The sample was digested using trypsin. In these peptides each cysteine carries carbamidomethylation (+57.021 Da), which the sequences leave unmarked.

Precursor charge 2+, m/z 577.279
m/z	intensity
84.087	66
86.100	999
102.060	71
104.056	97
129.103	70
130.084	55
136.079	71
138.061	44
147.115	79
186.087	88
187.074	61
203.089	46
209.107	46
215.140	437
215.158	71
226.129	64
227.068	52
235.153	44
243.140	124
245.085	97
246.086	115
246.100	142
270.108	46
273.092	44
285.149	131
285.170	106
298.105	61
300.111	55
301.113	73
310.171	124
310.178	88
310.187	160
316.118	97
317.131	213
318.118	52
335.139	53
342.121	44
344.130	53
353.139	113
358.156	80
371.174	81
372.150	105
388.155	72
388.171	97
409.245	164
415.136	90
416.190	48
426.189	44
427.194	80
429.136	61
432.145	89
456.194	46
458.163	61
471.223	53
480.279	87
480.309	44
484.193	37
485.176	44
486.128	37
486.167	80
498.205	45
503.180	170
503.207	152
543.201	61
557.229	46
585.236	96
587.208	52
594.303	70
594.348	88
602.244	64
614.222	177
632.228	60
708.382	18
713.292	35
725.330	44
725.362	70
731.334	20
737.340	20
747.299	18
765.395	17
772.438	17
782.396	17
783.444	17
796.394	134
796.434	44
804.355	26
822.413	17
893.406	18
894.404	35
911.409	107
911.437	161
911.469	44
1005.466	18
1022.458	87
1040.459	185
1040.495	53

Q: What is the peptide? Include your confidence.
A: IEDAMNAVYK (prob. 99%)

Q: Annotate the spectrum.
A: 215.14: a2; 1040.46: y9; 409.25: y3; 911.44: y8; 796.39: y7; 310.18: y2; 1022.46: y9-H2O; 480.28: y4; 358.16: b3; 147.12: y1; 136.08: imm(Y); 129.10: y1-H2O; 725.36: y6; 130.08: y1-NH3; 894.40: y8-NH3; 893.41: y8-H2O